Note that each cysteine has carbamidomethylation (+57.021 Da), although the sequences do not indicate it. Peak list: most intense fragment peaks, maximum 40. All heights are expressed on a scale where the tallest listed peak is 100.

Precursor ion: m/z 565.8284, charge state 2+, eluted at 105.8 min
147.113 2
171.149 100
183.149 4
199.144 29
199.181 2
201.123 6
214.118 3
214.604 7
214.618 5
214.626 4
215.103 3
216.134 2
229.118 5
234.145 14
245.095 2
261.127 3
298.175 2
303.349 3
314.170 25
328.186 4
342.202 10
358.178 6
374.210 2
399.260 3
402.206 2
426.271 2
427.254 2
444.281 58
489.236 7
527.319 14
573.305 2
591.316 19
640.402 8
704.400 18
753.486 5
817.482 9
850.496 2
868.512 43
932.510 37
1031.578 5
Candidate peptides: {"VVDLIM[Oxidation]PISK": "confident, 99%"}
Mods: oxidation on M6
Molecular formula: C51H91N11O15S
Error: +0.5 ppm
Share of listed intensity explained: 93%
Measured neutral mass: 1129.642 Da
Order taken from the database: P7-I8
Interpreted peaks:
* 147.11 = y1
* 171.15 = a2
* 199.14 = b2
* 201.12 = int. IS
* 215.10 = int. VD
* 216.13 = y2-H2O
* 229.12 = int. DL
* 234.15 = y2
* 245.10 = int. M[Oxidation]P
* 261.13 = int. IM[Oxidation]
* 298.18 = int. PIS
* 314.17 = b3
* 328.19 = int. VDL
* 342.20 = int. DLI
* 358.18 = int. IM[Oxidation]P
* 374.21 = int. LIM[Oxidation]
* 399.26 = a4
* 426.27 = y4-H2O
* 427.25 = b4
* 444.28 = y4
* 489.24 = int. DLIM[Oxidation]
* 527.32 = y5-CH4SO
* 573.31 = y5-H2O
* 591.32 = y5
* 640.40 = y6-CH4SO
* 704.40 = y6
* 753.49 = y7-CH4SO
* 817.48 = y7
* 868.51 = y8-CH4SO
* 932.51 = y8
* 1031.58 = y9

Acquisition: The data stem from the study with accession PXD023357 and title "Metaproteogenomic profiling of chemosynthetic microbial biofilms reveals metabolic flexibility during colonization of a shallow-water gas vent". Proteins extracted in Laemmli buffer with DTT, sonication, 95 °C, then urea; SDS-PAGE in-gel tryptic digest; label-free nanoLC-MS/MS on C18 with Q Exactive HF, data-dependent top-20 HCD; X!Tandem search against metagenomes. Sample conditions: organism: microbial mat metagenome (Epsilon- and Gammaproteobacteria); material: filamentous microbial biofilm; setting: shallow-water marine gas vent, about 3 m depth; extract: total protein, Laemmli buffer and urea, in-gel trypsin digest; method: label-free nanoLC-MS/MS, C18, Q Exactive HF, data-dependent acquisition. Digestion protease: trypsin.